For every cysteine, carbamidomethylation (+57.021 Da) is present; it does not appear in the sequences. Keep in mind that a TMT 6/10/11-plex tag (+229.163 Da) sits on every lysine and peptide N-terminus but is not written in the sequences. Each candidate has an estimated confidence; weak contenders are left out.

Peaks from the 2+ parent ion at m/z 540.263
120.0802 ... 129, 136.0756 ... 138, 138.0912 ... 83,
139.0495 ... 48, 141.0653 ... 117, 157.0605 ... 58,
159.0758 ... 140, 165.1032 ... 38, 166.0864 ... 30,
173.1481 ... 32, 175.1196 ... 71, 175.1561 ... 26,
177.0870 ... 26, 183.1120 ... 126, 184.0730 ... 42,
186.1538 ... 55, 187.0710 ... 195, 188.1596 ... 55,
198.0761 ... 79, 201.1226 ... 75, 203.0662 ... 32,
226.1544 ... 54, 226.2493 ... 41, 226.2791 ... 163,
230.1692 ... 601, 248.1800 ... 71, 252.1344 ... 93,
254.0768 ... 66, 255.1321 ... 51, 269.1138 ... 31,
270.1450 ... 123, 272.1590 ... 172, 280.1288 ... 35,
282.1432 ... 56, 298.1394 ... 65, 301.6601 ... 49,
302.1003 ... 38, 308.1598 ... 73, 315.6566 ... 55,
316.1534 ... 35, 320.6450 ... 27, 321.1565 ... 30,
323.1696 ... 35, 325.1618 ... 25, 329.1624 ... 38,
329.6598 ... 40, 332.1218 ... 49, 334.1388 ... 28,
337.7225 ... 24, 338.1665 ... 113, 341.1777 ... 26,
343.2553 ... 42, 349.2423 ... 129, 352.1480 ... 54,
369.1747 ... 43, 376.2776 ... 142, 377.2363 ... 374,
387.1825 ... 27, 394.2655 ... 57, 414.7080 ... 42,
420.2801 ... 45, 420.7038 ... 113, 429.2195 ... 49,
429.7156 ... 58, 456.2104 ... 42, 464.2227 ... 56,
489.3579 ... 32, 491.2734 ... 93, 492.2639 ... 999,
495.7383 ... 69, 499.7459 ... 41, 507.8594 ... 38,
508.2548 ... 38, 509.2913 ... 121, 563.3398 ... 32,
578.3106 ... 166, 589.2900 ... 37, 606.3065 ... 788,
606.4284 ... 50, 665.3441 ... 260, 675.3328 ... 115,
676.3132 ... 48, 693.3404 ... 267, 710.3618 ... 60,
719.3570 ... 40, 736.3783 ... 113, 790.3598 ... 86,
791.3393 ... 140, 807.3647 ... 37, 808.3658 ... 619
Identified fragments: 159.0758 -> y2 +S[Dehydrated]A | 272.1590 -> y3 +L | 387.1825 -> y4 +D | 377.2363 -> b1 +F | 492.2639 -> b2 +D | 606.3065 -> b3 +N | 693.3404 -> b4 +S | 808.3658 -> b5 +D | 141.0653 -> y2-H2O | 369.1747 -> y4-H2O | 456.2104 -> y5-H2O | 675.3328 -> b4-H2O | 676.3132 -> b4-NH3 | 790.3598 -> b5-H2O | 791.3393 -> b5-NH3 | 349.2423 -> a1 | 578.3106 -> a3 | 665.3441 -> a4 | 165.1032 -> int LS[Dehydrated]-H2O | 183.1120 -> int LS[Dehydrated] | 203.0662 -> int SD | 280.1288 -> int DLS[Dehydrated]-H2O | 298.1394 -> int DLS[Dehydrated] | 120.0802 -> immonium F | 230.1692 -> cleaved tag
Best hit: FDNSDLS[Dehydrated]A
Confidence: highly likely, 90%
Next best: -
Mods: dehydration on S7; Chemical formula: C44[13C]4H71N10[15N]O17; Calculated mass: 1078.5134 Da; Matched intensity: 59%; Bonds covered: 6 of 7; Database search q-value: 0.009; Taxon: Homo sapiens; Measured neutral mass: 1078.511 Da; Order not fixed by the main ion series: S7-A8

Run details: The sample under study is from Homo sapiens. Conditions of this sample: strain: SaOS-2; material: osteosarcoma cells; tmt mix: MST4 overexpression and empty vector control, three replicates each. The digesting enzyme was trypsin. Fragmentation by HCD; spectra measured on Orbitrap Fusion.